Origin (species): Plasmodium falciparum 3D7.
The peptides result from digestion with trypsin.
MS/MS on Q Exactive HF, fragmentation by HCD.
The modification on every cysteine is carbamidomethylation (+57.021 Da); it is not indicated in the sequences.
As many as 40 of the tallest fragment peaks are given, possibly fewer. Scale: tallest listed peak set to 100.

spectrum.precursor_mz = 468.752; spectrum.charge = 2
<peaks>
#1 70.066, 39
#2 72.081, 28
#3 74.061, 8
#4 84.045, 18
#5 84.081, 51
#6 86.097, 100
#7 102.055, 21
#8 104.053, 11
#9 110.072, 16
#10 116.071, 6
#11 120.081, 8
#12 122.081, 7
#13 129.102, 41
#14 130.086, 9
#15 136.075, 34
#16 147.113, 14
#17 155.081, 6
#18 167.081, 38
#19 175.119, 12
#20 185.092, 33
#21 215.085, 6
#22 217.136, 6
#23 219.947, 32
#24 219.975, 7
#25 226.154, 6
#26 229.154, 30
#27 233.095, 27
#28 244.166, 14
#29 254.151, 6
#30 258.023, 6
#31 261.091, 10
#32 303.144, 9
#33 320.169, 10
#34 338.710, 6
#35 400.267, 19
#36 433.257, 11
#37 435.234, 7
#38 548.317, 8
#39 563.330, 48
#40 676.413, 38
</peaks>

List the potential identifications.
EMLYRPK
ID confidence: 99%
Other contenders: none close

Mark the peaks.
70.066 is imm. P, 84.045 is imm. E-H2O, 84.081 is imm. K-NH3, 86.097 is imm. L/I, 102.055 is a1, 104.053 is imm. M, 129.102 is y1-H2O, 130.086 is y1-NH3, 136.075 is imm. Y, 147.113 is y1, 226.154 is y2-H2O, 233.095 is a2, 244.166 is y2, 261.091 is b2, 320.169 is int. YR, 338.710 is y5++, 400.267 is y3, 433.257 is int. LYR, 563.330 is y4, 676.413 is y5

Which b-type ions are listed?
b2.

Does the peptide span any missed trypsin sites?
The peptide contains none.

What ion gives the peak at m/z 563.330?
Peak m/z 563.330 -> y4: the last 4 residues (YRPK), charge 1+.